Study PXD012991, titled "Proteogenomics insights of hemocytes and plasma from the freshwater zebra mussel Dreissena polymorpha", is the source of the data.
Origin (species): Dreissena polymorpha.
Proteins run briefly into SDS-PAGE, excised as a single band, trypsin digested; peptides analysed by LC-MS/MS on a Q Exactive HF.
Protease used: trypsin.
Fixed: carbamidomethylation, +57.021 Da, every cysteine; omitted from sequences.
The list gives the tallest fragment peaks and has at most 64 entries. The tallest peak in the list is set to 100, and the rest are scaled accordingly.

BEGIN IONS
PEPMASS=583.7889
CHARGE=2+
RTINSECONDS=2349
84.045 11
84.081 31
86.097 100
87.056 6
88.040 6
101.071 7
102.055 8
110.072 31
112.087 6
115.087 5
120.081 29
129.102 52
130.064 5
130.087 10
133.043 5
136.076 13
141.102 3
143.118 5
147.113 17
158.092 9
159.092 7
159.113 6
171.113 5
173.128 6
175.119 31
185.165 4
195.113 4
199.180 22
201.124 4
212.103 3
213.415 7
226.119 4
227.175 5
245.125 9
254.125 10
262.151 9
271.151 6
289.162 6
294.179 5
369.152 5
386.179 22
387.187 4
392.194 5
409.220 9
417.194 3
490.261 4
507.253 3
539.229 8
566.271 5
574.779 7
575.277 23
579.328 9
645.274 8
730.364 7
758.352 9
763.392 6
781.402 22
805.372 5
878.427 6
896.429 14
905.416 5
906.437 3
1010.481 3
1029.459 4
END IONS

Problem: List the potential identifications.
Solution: NRDW[Oxidation]GIFSR
Certainty: 0.90

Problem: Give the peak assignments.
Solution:
imm. L/I: 86.097
y1: 175.119
imm. F: 120.081
parent-NH3^2: 575.277
y6: 781.402
b3: 386.179
y7: 896.429
b2-NH3: 254.125
y1-NH3: 158.092
y2: 262.151
y3: 409.220
b6: 758.352
y2-NH3: 245.125
y5: 579.328
b5: 645.274
a6: 730.364
parent-H2O^2: 574.779
imm. W: 159.092
imm. D: 88.040
imm. R-NH3: 112.087
a1: 87.056
b2: 271.151
y6-H2O: 763.392
int. GI-CO: 143.118
int. GI: 171.113
y3-NH3: 392.194
b3-NH3: 369.152

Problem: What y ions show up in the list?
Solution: y1, y2, y3, y5, y6 and y7.